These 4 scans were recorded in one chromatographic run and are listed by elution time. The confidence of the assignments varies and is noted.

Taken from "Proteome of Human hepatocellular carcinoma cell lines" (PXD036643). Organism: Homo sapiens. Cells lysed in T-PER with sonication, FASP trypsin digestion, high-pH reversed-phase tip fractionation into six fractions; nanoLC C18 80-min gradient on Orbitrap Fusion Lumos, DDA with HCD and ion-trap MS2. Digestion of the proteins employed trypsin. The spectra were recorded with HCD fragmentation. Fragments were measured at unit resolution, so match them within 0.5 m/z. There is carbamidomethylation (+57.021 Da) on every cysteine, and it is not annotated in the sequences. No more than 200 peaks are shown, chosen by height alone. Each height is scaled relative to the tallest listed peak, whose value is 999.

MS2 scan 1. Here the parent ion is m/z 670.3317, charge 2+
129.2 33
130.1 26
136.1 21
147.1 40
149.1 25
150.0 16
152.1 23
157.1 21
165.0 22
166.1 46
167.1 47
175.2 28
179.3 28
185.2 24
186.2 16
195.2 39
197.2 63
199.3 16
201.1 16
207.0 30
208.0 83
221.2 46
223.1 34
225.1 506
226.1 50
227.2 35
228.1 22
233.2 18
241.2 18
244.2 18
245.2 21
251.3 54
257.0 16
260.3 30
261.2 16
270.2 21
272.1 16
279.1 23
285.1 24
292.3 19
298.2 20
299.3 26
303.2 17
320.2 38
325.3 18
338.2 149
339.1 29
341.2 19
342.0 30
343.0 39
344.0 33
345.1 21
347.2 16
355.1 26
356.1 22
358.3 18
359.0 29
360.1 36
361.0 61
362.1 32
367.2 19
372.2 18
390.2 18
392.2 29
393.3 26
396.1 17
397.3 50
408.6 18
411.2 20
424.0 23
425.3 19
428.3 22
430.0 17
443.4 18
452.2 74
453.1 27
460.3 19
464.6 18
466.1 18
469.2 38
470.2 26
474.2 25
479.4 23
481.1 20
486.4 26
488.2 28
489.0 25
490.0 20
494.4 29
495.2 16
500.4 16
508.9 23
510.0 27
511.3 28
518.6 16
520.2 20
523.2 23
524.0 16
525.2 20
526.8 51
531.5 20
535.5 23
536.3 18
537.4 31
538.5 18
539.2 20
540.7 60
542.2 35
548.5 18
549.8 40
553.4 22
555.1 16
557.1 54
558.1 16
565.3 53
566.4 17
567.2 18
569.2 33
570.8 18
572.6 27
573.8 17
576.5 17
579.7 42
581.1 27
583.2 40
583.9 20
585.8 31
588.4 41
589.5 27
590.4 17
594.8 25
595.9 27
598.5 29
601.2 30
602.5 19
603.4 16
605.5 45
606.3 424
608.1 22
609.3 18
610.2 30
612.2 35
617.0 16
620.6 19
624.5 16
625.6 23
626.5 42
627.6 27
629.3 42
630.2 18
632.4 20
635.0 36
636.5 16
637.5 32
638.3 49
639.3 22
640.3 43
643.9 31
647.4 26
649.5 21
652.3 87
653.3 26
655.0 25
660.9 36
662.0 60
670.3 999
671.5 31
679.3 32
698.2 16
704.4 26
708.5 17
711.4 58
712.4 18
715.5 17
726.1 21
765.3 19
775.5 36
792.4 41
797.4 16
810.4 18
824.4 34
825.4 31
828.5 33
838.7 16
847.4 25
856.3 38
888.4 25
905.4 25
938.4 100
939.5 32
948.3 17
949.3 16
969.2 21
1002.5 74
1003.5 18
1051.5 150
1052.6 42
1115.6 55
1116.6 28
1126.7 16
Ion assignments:
147.1 → y1 +K
260.3 → y2 +L
397.3 → y3 +H
557.1 → y4 +C
888.4 → y7 +LAM(ox)
1002.5 → y8 +N
1115.6 → y9 +L
225.1 → b2 +SH
338.2 → b3 +L
452.2 → b4 +N
565.3 → b5 +L
207.0 → b2-H2O
208.0 → b2-NH3
320.2 → b3-H2O
197.2 → a2
453.1 → b4 13C
558.1 → y4 13C
566.4 → b5 13C
1003.5 → y8 13C
1116.6 → y9 13C
Best match: SHLNLAM(ox)CHLK
Conf.: confident
Could also be: none close

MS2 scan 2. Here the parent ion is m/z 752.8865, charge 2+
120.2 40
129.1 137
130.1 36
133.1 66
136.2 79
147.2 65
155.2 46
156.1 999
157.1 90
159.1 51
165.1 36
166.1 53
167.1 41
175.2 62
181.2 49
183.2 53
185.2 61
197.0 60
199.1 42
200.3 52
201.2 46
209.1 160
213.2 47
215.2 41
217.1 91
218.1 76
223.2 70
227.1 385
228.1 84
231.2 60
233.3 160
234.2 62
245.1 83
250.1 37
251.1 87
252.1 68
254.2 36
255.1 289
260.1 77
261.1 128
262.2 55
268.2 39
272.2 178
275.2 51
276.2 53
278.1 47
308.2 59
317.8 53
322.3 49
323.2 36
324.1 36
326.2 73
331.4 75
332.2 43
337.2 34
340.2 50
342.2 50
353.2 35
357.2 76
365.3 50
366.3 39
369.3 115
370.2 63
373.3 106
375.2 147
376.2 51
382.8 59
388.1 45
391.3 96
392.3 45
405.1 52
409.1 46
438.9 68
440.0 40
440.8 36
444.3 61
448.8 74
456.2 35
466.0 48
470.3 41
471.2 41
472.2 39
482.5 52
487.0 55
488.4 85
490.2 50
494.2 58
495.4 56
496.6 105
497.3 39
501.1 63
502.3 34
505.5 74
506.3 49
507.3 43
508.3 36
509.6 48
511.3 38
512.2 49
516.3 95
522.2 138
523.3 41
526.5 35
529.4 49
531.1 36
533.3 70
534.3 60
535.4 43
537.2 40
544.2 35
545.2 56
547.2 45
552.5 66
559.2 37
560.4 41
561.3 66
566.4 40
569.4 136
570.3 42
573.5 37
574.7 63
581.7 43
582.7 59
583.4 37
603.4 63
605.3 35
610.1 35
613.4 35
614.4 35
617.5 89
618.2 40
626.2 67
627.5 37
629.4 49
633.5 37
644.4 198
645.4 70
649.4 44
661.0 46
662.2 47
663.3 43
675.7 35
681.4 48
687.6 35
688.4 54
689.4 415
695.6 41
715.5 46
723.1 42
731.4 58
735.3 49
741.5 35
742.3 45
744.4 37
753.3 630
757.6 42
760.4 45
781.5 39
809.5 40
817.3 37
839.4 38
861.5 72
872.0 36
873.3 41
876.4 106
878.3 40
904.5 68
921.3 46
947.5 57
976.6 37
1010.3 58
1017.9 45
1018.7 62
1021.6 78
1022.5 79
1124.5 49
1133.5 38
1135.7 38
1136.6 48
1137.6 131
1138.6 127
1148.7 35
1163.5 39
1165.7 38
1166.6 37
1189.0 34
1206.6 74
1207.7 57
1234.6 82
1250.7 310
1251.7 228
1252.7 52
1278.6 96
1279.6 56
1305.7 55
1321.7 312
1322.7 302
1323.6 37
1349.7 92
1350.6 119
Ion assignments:
156.1 → y1 +H
227.1 → y2 +A
340.2 → y3 +L
861.5 → y7
1136.6 → y9 +FK
617.5 → y10^2 +P
272.2 → b2 +DR
369.3 → b3 +P
516.3 → b4 +F
644.4 → b5 +K
741.5 → b6 +P
904.5 → b7 +Y
1165.7 → b9 +NF
1278.6 → b10 +L
1349.7 → b11 +A
209.1 → y2-H2O
322.3 → y3-H2O
254.2 → b2-H2O
255.1 → b2-NH3
488.4 → a4
1137.6 → a9
1250.7 → a10
645.4 → b5 13C
1279.6 → b10 13C
Best match: DRPFKPYNFLAH
Conf.: confident
Could also be: none close

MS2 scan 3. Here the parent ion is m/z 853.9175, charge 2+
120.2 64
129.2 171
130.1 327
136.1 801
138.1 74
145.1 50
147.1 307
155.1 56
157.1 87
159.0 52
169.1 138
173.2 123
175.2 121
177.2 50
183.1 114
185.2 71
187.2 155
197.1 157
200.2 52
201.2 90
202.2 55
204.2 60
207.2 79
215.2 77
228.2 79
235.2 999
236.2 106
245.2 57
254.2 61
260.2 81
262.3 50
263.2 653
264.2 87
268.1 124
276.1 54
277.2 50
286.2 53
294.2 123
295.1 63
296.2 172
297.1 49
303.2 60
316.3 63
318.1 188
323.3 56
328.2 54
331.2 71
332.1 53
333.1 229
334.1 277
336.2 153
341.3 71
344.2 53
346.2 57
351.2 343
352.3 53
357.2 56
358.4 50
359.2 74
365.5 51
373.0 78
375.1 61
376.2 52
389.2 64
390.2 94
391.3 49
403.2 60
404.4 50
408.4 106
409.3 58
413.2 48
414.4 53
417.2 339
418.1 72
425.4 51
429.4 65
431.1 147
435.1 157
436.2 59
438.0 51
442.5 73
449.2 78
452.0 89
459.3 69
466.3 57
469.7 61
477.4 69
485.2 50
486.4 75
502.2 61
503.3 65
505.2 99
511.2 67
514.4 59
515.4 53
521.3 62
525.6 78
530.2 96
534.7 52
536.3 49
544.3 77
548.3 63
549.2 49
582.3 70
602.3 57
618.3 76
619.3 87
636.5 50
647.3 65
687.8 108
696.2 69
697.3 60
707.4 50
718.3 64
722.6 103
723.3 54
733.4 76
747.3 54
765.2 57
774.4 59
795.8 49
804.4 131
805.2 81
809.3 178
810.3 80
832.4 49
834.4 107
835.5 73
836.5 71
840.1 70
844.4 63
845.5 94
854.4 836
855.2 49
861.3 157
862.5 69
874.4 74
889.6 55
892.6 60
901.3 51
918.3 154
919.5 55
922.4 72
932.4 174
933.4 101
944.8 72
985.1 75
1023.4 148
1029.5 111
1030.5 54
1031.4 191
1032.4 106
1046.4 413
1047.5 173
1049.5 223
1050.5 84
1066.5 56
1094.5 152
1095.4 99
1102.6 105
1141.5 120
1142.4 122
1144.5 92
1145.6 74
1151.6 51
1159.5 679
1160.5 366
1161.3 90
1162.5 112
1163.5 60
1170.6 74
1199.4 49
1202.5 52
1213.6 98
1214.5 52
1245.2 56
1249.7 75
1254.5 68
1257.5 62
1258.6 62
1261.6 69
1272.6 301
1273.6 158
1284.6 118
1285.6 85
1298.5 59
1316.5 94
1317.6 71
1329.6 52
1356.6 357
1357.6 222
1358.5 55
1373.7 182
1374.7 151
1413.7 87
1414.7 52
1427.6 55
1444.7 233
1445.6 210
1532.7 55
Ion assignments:
147.1 → y1 +K
294.2 → y2 +F
351.2 → y3 +G
861.3 → y8
431.1 → y8^2
932.4 → y9 +A
1046.4 → y10 +N
1159.5 → y11 +L
1272.6 → y12 +I
1373.7 → y13 +T
1444.7 → y14 +A
263.2 → b2 +VY
334.1 → b3 +A
435.1 → b4 +T
548.3 → b5 +I
1356.6 → b13
1413.7 → b14 +G
130.1 → y1-NH3
276.1 → y2-H2O
333.1 → y3-H2O
1141.5 → y11-H2O
1427.6 → y14-NH3
245.2 → b2-H2O
417.2 → b4-H2O
530.2 → b5-H2O
235.2 → a2
804.4 → y7 or y15^2
136.1 → imm. Y
352.3 → y3 13C
418.1 → b4-H2O 13C
436.2 → b4 13C
862.5 → y8 13C
933.4 → y9 13C
1047.5 → y10 13C
1160.5 → y11 13C
1273.6 → y12 13C
1357.6 → b13 13C
1374.7 → y13 13C
1414.7 → b14 13C
1445.6 → y14 13C
Best match: VYATILNAGTNTDGFK, carrying a sodium ion in place of a proton (+21.982 Da) at an undetermined site
Conf.: fairly confident
Could also be: none close

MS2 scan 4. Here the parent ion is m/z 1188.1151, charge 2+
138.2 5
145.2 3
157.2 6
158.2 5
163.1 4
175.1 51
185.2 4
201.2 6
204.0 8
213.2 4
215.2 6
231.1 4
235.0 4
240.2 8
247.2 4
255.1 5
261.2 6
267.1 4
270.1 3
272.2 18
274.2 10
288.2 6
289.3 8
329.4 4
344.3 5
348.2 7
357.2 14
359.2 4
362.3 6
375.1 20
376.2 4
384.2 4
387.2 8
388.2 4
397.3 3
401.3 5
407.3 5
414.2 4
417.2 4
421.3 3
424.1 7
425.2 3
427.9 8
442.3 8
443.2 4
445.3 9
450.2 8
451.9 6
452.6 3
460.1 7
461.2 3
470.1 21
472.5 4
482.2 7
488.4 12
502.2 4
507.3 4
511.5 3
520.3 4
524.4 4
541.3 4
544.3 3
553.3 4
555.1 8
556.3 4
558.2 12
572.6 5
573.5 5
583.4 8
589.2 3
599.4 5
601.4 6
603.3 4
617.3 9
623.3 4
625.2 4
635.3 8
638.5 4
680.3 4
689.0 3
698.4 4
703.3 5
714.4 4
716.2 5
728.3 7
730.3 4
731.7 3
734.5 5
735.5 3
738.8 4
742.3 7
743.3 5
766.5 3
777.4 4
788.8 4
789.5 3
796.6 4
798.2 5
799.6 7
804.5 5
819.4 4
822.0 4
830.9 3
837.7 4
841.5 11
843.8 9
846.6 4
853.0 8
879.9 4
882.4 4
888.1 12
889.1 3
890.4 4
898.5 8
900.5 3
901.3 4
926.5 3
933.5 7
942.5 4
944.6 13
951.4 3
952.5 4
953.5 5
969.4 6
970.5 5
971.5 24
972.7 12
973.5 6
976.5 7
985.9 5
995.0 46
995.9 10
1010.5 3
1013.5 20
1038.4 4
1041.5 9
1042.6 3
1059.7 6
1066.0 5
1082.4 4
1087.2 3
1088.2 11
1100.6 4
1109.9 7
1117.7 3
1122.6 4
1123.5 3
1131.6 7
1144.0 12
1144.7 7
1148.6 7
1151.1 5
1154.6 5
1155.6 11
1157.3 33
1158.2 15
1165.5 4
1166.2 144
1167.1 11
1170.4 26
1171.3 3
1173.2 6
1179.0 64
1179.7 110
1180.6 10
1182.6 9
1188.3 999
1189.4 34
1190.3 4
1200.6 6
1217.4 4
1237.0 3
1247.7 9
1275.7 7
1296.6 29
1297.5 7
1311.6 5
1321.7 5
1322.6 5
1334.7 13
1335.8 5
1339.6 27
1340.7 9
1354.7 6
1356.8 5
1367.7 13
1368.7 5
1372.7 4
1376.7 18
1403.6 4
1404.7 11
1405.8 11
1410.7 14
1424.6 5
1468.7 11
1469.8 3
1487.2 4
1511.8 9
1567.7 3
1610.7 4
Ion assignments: none made
Best match: none found